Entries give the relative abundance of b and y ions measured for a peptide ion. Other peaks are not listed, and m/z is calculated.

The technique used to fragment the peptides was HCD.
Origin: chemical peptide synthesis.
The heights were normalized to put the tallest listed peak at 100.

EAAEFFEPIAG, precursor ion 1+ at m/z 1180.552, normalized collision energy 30
147.076 4 y2
201.087 42 b2
260.160 11 y3
272.124 33 b3
357.213 100 y4
401.167 41 b4
486.256 12 y5
548.235 44 b5
695.304 37 b6
824.346 21 b7
921.399 5 b8
1034.483 3 b9

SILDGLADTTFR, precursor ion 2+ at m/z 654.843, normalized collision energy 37
175.119 24 y1
201.123 100 b2
314.207 5 b3
322.187 9 y2
423.235 10 y3
429.234 1 b4
486.256 2 b5
524.283 86 y4
639.310 35 y5
710.347 83 y6
823.431 17 y7
880.452 96 y8
995.479 83 y9
1108.563 54 y10

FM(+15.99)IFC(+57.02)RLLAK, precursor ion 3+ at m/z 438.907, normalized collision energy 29
147.113 45 y1
218.150 29 y2
295.111 31 b2
331.234 6 y3
380.729 9 y6(2+)
408.195 6 b3
436.201 7 b6(2+)
444.318 5 y4
454.263 56 y7(2+)
510.805 100 y8(2+)
549.285 2 b8(2+)
584.323 34 y9(2+)
600.419 2 y5
760.450 26 y6
907.518 40 y7